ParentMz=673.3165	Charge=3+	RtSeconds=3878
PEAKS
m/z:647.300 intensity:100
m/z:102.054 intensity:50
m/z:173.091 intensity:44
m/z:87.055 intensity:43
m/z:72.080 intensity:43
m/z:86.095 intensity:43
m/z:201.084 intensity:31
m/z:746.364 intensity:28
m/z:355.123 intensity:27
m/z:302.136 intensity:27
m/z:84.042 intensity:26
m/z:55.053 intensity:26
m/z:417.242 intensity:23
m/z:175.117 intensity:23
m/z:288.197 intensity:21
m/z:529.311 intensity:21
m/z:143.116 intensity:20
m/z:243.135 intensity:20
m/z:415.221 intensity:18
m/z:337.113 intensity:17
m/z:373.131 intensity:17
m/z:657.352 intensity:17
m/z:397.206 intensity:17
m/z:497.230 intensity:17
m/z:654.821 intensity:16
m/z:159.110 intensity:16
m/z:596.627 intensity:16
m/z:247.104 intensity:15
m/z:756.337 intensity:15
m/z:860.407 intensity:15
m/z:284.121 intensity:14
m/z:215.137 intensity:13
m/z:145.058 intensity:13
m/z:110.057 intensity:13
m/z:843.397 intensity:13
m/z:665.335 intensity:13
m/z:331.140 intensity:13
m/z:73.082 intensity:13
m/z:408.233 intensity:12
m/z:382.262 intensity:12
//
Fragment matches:
175.117: y1
417.242: y3
647.300: y5
746.364: y6
860.407: y7
201.084: b2
302.136: b3
415.221: b4
657.352: b6
843.397: y7-17
284.121: b3-18
397.206: b4-18
173.091: a2
215.137: internal-TL
355.123: internal-EEN-18
373.131: internal-EEN
72.080: imm(V)
86.095: imm(L/I)
87.055: imm(N)
102.054: imm(E)
Sequences that fit: {"AETLLEENEENVDDELR": 0.99}
Monoisotopic mass: 2016.9124 Da; Error: +7.6 ppm; Intensity explained: 64%; Backbone bonds with an ion: 9 of 16; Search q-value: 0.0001; Protein's organism: Haloferax mediterranei; Precursor neutral mass: 2016.928 Da

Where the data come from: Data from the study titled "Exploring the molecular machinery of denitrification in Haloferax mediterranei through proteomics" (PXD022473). The analysed material came from Haloferax mediterranei ATCC 33500. Sample details: strain: R-4 (ATCC 33500); material: membrane fraction (detergent micelles); genotype: wild type; treatment: anaerobic with 50 mM nitrate (denitrifying); time: 6 days anaerobic incubation; medium: 20% salt water with 0.5% yeast extract; extract: Triton X-100 solubilised membrane proteins; method: reversed-phase peptide LC, positive ESI QTOF, Auto MS/MS. Digest: trypsin. Fragmentation: CID.